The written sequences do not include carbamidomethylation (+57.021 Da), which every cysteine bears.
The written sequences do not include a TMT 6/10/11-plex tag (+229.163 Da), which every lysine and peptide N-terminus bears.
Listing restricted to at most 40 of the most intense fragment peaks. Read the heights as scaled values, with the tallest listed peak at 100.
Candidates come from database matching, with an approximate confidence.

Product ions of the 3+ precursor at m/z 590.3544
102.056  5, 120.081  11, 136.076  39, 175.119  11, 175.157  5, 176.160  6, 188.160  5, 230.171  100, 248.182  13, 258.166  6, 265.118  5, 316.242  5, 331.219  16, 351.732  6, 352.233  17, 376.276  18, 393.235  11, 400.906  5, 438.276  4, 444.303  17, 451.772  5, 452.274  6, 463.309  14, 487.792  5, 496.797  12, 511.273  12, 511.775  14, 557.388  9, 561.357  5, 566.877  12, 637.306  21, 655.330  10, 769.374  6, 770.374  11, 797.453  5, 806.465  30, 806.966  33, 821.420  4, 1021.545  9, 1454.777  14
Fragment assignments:
imm E 102.056
imm Y 136.076
cleaved tag 230.171
y1 376.276
b1 393.235
y2 463.309
y6++ 566.877
b3 637.306
b5 821.420
Putative IDs:
#1 YEDIAQKSK, 99%
Chemical formula: C71[13C]12H136N15[15N]3O23; Calculated monoisotopic mass: 1768.0339 Da; Bonds covered: 5 of 8; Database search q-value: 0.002

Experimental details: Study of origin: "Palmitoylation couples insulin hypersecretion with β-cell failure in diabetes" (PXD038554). The sample material stems from Mus musculus. Sample details: material: pancreatic islets; extract: acyl-RAC palmitoylated protein enrichment. The proteins had been digested by trypsin. The measurements were made on Q Exactive HF.